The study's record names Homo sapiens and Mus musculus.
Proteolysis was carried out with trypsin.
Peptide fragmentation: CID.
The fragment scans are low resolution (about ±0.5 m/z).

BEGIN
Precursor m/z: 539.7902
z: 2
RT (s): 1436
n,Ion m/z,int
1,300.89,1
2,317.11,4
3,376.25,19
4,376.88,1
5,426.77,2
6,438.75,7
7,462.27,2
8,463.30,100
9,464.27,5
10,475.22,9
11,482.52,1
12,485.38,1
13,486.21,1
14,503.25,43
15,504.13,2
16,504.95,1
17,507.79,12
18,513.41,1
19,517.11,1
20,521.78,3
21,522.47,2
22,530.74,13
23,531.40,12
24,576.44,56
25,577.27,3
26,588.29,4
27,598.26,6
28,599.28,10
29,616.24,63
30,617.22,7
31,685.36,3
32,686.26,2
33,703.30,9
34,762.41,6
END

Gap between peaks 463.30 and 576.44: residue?
The observed gap, 113.14, agrees with the residue mass of leucine or isoleucine (L/I), 113.08.

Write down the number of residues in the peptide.
Number of residues: 7.

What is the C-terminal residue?
The residue is lysine (K).

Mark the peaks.
376.25 y1, 463.30 y2, 576.44 y3, 762.41 y4, 438.75 y5²⁺, 317.11 b3, 503.25 b4, 616.24 b5, 703.30 b6, 598.26 b5-H2O, 599.28 b5-NH3, 685.36 b6-H2O, 475.22 a4, 588.29 a5, 530.74 precursor-H2O²⁺, 464.27 y2 13C, 504.13 b4 13C, 577.27 y3 13C, 617.22 b5 13C

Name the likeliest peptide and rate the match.
DSNWISK[TMT6plex] (prob. 99%)

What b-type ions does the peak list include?
b3, b4, b5 and b6.

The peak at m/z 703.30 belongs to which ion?
Ion: b6. m/z: 703.30. Corresponds to the first 6 residues (DSNWIS), charge 1+.

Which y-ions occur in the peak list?
y1, y2, y3, y4 and y5.